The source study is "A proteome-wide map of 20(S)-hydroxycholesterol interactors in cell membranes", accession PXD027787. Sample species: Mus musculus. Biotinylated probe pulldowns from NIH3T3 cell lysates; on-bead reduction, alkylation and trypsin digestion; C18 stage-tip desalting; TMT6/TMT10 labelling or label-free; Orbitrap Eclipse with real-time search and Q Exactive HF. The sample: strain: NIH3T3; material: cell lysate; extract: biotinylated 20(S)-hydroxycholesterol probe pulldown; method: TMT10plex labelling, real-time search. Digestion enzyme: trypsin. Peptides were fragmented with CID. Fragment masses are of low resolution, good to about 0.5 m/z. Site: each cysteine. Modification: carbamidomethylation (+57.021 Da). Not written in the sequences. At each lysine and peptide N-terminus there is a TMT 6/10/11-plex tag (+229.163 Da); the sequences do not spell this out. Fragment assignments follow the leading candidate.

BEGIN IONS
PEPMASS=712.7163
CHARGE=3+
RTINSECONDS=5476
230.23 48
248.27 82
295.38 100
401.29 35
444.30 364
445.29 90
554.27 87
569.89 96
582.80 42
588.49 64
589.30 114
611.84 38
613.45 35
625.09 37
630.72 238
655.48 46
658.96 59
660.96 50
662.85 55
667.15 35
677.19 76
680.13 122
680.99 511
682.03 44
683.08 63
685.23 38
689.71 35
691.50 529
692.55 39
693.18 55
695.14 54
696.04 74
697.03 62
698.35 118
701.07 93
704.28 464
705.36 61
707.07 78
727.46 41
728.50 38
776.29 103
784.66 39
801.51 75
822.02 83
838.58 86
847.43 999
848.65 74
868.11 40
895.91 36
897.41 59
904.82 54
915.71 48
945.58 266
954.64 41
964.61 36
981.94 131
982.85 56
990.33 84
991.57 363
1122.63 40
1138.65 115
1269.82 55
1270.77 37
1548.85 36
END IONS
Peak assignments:
  589.30 y3
  295.38 y3^2
  704.28 y4
  801.51 y5
  401.29 y5^2
  964.61 y6
  1122.63 y8
  847.43 y14^2
  444.30 b2
  727.46 b5
  981.94 b15^2
  897.41 b7-H2O
  445.29 b2 isotope
Putative peptide: VDPGETSVGTYPDKGR (99%)
Formula: C87[13C]8H152N22[15N]2O31; Calculated monoisotopic mass: 2135.1264 Da; Precursor mass error: +0.3 ppm; Intensity explained: 35%; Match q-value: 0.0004; Source protein: Ankyrin repeat and LEM domain-containing protein 2 (Ankle2, Q6P1H6); Location: 696-711; Observed mass: 2135.127 Da